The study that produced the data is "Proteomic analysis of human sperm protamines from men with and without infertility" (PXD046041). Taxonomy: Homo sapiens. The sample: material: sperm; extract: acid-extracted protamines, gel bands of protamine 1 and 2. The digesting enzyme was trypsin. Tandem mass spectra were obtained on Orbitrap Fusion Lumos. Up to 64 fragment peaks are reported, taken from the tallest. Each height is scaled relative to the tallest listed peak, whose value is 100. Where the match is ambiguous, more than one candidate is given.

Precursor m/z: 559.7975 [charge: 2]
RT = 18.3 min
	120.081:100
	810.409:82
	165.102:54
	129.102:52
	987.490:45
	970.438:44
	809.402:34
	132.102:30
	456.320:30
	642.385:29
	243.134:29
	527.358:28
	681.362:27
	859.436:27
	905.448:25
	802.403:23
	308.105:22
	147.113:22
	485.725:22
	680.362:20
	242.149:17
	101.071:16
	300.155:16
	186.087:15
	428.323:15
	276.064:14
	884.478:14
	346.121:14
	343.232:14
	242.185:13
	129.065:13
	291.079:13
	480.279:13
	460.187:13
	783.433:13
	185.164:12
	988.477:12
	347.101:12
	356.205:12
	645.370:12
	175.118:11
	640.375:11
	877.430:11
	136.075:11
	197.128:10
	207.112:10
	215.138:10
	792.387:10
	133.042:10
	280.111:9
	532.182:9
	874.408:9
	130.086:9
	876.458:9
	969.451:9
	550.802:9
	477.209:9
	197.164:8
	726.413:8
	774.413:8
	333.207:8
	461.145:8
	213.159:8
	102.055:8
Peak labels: Imm-Q at 101.071, y(1) at 132.102, Imm-C(cam) at 133.042, y(2)-H2O at 242.149, b(2) at 242.185, y(2)-NH3 at 243.134, y(3)-NH3 at 300.155, b(3) at 343.232, int ADC[Carbamidomethyl] at 347.101, a(4) at 428.323, b(4) at 456.320, y(4)-NH3 at 460.187, int DC[Carbamidomethyl]GQ at 461.145, y(4) at 477.209, b(5) at 527.358, precursor-H2O^2 at 550.802, b(6) at 642.385, a(7) at 774.413, b(7) at 802.403, b(8) at 859.436, b(9) at 987.490
Best candidate: KITIADC[Carbamidomethyl]GQL
Reliability: 99%
Modifications: carbamidomethylation on C7 | Elemental formula: C47H83N13O16S | Calculated monoisotopic mass: 1117.5801 Da | Precursor mass error: +0.3 ppm | Bonds covered: 8 of 9 | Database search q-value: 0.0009 | From protein: Peptidyl-prolyl cis-trans isomerase A (PPIA, P62937) | Protein's organism: Homo sapiens | Precursor neutral mass: 1117.580 Da | Specificity: one end was not made by the enzyme | Order not fixed by the main ion series: K1-I2